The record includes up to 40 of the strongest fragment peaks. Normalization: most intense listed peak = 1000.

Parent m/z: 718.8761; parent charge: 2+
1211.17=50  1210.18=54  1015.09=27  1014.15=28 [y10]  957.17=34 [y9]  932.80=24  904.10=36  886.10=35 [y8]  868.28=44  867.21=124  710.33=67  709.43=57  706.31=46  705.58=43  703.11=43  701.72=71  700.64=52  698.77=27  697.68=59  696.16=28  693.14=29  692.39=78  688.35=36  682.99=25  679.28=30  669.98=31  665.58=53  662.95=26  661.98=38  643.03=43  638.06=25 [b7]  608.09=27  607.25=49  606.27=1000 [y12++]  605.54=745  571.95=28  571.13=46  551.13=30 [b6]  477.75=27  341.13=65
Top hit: ILPVGASSFSEAMK
Certainty: very high, 98%
Mods: none | Formula: C64H105N15O20S | Error: -0.3 ppm | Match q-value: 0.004 | Neutral mass: 1435.738 Da | Termini: one end was not made by the enzyme

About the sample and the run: The proteins underwent trypsin digestion. Which fragmentation method? CID. Fragments were measured at unit resolution, so match them within 0.5 m/z.